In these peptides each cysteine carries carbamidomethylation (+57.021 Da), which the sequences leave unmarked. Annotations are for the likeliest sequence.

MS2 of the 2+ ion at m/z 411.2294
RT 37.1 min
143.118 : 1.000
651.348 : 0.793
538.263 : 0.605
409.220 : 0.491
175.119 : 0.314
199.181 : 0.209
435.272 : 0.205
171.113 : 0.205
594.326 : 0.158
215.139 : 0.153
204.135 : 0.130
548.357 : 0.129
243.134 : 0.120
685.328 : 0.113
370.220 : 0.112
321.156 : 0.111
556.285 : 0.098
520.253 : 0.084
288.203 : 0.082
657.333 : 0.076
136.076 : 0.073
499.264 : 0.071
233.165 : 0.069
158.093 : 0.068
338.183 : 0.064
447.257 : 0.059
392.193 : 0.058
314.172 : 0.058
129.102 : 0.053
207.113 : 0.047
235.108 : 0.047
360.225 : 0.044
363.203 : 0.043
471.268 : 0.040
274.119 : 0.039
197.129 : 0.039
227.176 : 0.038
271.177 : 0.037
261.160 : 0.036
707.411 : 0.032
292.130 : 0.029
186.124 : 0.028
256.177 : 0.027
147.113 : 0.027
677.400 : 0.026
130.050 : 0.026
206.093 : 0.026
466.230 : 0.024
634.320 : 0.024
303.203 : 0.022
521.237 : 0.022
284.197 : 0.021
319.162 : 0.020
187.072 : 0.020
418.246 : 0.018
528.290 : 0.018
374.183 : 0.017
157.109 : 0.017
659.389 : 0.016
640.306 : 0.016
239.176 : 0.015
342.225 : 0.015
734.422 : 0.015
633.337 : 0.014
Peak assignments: y1 = 175.119 | y2 = 338.183 | y3 = 409.220 | y4 = 538.263 | y5 = 651.348 | b2 = 171.113 | b3 = 284.197 | y1-18 = 157.109 | y1-17 = 158.093 | y2-17 = 321.156 | y3-17 = 392.193 | y4-18 = 520.253 | y4-17 = 521.237 | y5-18 = 633.337 | y5-17 = 634.320 | a2 = 143.118 | internal-II-28 = 199.181 | internal-AY-28 = 207.113 | internal-IE-28 = 215.139 | internal-II = 227.176 | internal-AY = 235.108 | internal-IE = 243.134 | internal-IEA = 314.172 | immonium Y = 136.076
Assignment: GIIEAYR, possible; GILEAYR, possible
The sequence fits with Ile and with Leu.
Further peaks fit a co-eluting peptide: RVNEGELFIR, charge 3, m/z 411.56; its peaks: b2 = 256.177 | y2 = 288.203 | b3 = 370.220 | y3 = 435.272 | b4 = 499.264 | y4 = 548.357 | b5 = 556.285 | y5 = 677.400 | b6 = 685.328 | y6 = 734.422

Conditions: Organisms in this study: Sulfurospirillum multivorans and Sulfurospirillum cavolei NBRC 109482. Conditions of this sample: material: cells; extract: crude extract, short SDS gel cleanup. The protease used was trypsin. Fragmentation: HCD; instrument: Orbitrap Fusion.